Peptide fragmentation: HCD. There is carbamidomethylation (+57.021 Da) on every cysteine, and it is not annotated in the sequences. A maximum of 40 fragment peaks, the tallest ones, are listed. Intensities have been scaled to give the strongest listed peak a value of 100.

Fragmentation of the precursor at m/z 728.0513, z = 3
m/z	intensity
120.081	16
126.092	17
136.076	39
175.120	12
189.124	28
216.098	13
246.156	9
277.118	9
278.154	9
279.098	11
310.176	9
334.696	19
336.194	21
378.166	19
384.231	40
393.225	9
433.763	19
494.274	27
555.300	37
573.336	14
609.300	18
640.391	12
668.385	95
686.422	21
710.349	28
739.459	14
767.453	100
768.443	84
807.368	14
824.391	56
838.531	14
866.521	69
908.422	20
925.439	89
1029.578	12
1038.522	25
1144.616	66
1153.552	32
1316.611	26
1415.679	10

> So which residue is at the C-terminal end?
It is arginine (R).

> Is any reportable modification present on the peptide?
Negative.

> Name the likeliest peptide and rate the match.
RGAQAAIVVYDITNTDTFAR [very high]

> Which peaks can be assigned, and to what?
b(8): 767.453
b(7): 668.385
y(8): 925.439
b(9): 866.521
b(11): 1144.616
y(7): 824.391
b(8)(2+): 384.231
imm Y: 136.076
b(6): 555.300
y(10): 1153.552
y(6): 710.349
y(4): 494.274
y(11): 1316.611
y(9): 1038.522
y(8)-NH3: 908.422
b(7)(2+): 334.696
internal VYD: 378.166
b(9)(2+): 433.763
y(5): 609.300
imm F: 120.081
a(8): 739.459
a(9): 838.531
y(7)-NH3: 807.368
internal TN: 216.098
y(1): 175.120
b(10): 1029.578
a(7): 640.391
internal YD: 279.098
y(12): 1415.679
b(6)(2+): 278.154
y(3): 393.225
y(2): 246.156

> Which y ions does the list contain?
y1, y2, y3, y4, y5, y6, y7, y8, y9, y10, y11 and y12.

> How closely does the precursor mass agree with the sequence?
Expected m/z 728.0466; deviation +6.5 ppm.

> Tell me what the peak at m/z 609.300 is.
m/z 609.300, ion y(5), the last 5 residues (DTFAR), charge 1+.